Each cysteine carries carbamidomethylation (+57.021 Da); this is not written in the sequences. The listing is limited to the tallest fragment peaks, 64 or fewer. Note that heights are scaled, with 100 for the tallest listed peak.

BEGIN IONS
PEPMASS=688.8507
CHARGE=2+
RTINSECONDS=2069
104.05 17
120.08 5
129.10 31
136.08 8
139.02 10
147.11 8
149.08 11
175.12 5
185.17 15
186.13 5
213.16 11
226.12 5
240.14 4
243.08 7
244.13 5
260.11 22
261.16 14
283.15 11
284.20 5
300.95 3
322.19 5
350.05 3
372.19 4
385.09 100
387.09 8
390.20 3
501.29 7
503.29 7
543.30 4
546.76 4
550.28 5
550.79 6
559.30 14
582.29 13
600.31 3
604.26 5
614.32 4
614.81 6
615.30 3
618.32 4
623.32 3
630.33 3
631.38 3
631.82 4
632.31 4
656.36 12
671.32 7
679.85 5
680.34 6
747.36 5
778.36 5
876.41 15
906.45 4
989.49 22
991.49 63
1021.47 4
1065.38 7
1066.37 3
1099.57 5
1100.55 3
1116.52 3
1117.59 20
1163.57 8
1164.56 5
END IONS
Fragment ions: immonium M = 104.05, y1-18 = 129.10, y1 = 147.11, b2-17 = 243.08, y2-17 = 244.13, b2 = 260.11, y2 = 261.16, y3-18 = 372.19, y3 = 390.20, b4 = 501.29, y4 = 503.29, y9-17^2+ = 550.79, y9^2+ = 559.30, y5-18 = 600.31, y10-17^2+ = 614.81, y5 = 618.32, b5 = 630.33, precursor-17^2+ = 680.34, y6 = 747.36, y7 = 876.41, y8 = 989.49, y9 = 1117.59
Interpretation: MQKLEEDLENK
ID confidence: 99%
Modifications: none; Formula: C57H97N15O22S; Theoretical neutral mass: 1375.6653 Da; Intensity explained: 36%; Cleavages seen: 9 of 10; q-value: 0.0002; Taxon: Carnobacterium maltaromaticum

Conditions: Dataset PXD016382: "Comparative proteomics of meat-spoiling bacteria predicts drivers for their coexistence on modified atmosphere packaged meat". Experimental condition: material: bacterial cells; medium: meat simulation medium; time: exponential growth phase. The sample was digested using trypsin. The instrument was Q Exactive HF-X, and the fragmentation method was HCD.